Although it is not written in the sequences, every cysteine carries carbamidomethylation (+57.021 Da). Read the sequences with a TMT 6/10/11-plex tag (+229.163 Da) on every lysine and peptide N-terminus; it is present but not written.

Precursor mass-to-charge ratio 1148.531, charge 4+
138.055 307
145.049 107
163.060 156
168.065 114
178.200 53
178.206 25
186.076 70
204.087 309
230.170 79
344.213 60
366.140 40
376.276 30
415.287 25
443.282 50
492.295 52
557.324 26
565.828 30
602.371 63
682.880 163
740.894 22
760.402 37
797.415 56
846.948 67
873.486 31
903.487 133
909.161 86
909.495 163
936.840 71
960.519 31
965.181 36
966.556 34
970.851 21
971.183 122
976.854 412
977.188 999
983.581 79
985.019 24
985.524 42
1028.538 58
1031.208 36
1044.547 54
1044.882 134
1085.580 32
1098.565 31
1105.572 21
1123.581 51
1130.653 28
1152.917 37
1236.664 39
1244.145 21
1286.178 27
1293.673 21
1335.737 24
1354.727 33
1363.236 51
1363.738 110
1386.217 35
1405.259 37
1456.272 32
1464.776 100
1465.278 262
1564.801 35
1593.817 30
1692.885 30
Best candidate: unassigned
Measured neutral mass: 4590.095 Da

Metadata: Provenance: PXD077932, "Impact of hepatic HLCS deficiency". The sample is from Mus musculus. Conditions of this sample: run type: fraction series; material: liver; genotype: Hlcs floxed; time: 24 h fasted; tmt mix: eGFP-injected control and iCre-injected Hlcs liver knockout; fraction: 10. Digestion of the proteins employed trypsin. Run on Orbitrap Fusion Lumos, fragmented with HCD.